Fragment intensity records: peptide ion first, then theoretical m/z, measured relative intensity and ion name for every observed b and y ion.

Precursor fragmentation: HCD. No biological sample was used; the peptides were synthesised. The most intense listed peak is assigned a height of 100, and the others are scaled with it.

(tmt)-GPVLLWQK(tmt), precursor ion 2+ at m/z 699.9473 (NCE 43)
287.192,73 b1
376.276,38 y1
384.244,22 b2
483.313,100 b3
504.334,29 y2
596.397,89 b4
690.414,27 y3
709.481,34 b5
803.498,10 y4
895.560,3 b6
916.582,6 y5
1023.619,3 b7
1112.703,2 y7

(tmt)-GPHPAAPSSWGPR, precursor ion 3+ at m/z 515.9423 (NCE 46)
175.119,43 y1
261.155,30 b3++
272.172,5 y2
287.192,55 b1
309.682,9 b4++
329.193,8 y3
345.200,14 b5++
380.719,2 b6++
384.244,33 b2
393.698,3 y7++
515.273,9 y4
521.303,100 b3
602.305,11 y5
618.356,2 b4
689.337,17 y6
760.430,2 b6
786.389,46 y7
857.426,17 y8
928.464,14 y9
1025.516,6 y10

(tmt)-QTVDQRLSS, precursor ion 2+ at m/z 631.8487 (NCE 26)
193.082,2 y2
358.229,7 b1
459.276,3 b2
479.269,7 b6++
535.811,2 b7++
558.345,5 b3
579.327,6 b8++
590.326,89 y5
673.372,100 b4
705.353,2 y6
801.430,2 b5
804.421,1 y7
905.469,7 y8

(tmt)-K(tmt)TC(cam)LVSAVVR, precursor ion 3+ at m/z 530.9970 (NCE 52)
175.119,100 y1
274.187,11 y2
294.218,9 b1++
344.742,11 b2++
373.256,5 y3
424.757,70 b3++
444.293,9 y4
481.299,51 b4++
530.833,30 b5++
531.325,26 y5
574.349,21 b6++
587.428,6 b1
609.868,2 b7++
630.393,8 y6
743.477,4 y7
848.506,2 b3
903.508,5 y8
961.591,3 b4
1004.556,4 y9